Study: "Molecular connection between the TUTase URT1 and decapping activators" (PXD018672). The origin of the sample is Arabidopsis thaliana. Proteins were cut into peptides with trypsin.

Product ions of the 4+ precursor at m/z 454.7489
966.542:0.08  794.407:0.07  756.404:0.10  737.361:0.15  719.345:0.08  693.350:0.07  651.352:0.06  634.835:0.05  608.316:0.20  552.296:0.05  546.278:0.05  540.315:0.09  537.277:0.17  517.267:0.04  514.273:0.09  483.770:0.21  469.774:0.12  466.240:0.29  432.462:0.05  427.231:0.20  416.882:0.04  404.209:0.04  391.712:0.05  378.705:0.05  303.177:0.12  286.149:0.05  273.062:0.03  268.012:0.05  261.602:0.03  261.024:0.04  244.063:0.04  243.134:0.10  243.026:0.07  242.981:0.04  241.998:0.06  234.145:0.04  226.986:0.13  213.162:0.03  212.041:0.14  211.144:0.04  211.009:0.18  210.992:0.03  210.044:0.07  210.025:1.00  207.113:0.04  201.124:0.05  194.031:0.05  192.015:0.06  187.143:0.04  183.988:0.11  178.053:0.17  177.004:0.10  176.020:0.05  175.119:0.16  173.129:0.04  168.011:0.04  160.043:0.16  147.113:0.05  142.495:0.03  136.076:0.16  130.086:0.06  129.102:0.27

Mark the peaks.
Y immonium 136.076 | y(1) 175.119 | y(2)-NH3 286.149 | y(2) 303.177 | b(7)^2+ 378.705 | b(8)^2+ 427.231 | y(3) 466.240 | b(9)^2+ 483.770 | y(4) 537.277 | b(10)^2+ 540.315 | y(5) 608.316 | y(6)-H2O 719.345 | y(6) 737.361 | b(7) 756.404 | b(9) 966.542

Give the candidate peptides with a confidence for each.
{"AKREEAAPLIEAAYQR": "secure"}

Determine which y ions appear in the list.
y1, y2, y3, y4, y5 and y6.